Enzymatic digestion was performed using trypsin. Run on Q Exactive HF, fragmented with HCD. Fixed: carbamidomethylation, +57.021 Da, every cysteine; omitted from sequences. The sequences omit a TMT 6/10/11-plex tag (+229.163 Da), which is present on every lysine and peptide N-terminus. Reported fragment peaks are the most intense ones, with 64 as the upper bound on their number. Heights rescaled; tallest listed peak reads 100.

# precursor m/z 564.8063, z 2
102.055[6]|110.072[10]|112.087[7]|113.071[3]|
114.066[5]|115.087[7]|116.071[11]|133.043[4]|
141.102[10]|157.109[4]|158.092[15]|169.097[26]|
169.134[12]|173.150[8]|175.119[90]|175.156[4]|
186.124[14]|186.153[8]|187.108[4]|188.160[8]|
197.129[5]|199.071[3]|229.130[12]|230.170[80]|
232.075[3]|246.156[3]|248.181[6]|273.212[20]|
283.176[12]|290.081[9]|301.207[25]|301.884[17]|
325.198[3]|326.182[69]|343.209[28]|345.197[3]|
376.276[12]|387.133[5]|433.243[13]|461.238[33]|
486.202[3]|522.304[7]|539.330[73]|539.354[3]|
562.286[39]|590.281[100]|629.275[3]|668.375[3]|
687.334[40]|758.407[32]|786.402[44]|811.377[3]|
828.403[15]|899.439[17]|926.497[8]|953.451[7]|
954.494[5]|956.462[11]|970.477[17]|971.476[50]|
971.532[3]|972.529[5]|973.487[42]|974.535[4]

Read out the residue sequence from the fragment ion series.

The uncharged mass of the precursor at m/z 564.8063 (2+) is 1127.598 Da.

y ladder (C-terminus first), start = water + proton (19.018):
y1 175.119: +156.101 = R
y2 246.156: +71.037 = A
y3 343.209: +97.053 = P
y5 539.330: +196.121 = a gap that may be P + V (this step gives no order)
y6 668.375: +129.045 = E
y7 828.403: +160.028 = C(+57.02)
Between the last y ion and the whole peptide (MH+): 300.20 = A with the terminal +229.16

The b series goes from the N-terminus, and its starting value is a proton (1.007):
b1 301.207: +300.200 = A with the terminal +229.16
b2 461.238: +160.031 = C(+57.02)
b3 590.281: +129.043 = E
b4 687.334: +97.053 = P
b5 786.402: +99.068 = V
b7 954.494: +168.092 = a gap that may be A + P (this step gives no order)
Remainder from the last b ion to MH+ minus water: 156.10 = R

This spectrum was matched to ACEPVPAR, which has a computed mass of 1127.596 Da.

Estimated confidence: confident
Peak labels: b3 at 590.281 | y1 at 175.119 | cleaved tag at 230.170 | y5 at 539.330 | y3-17 at 326.182 | b5 at 786.402 | b4 at 687.334 | a3 at 562.286 | b2 at 461.238 | a5 at 758.407 | y3 at 343.209 | internal-PA at 169.097 | b1 at 301.207 | a1 at 273.212 | y1-17 at 158.092 | y7 at 828.403 | a2 at 433.243 | internal-PV-28 at 169.134 | y2-17 at 229.130 | internal-PA-28 at 141.102 | internal-CE at 290.081 | a7 at 926.497 | y5-17 at 522.304 | immonium R-17 at 112.087 | immonium E at 102.055 | internal-PV at 197.129 | b7 at 954.494 | internal-CEP at 387.133 | y1-18 at 157.109 | immonium C(cam) at 133.043 | y6 at 668.375 | y3-18 at 325.198 | internal-CEPV at 486.202 | y7-17 at 811.377 | y2 at 246.156